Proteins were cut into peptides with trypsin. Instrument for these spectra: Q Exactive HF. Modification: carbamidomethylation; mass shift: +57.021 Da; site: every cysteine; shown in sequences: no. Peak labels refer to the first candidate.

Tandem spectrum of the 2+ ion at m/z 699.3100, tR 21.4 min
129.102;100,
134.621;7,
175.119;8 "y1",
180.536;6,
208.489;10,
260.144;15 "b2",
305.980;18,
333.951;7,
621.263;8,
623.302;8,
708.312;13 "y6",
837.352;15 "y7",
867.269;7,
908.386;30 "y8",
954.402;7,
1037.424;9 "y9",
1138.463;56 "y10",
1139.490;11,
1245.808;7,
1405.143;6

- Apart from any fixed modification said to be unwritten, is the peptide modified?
  No reportable modification.

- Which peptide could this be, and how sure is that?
  MKTEAESNSNMR
Chance of being right: 99%

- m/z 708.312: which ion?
  m/z 708.312 is labelled y6, which refers to the last 6 residues (SNSNMR), charge 1+.

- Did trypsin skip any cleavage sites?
  It contains 1, located after K2.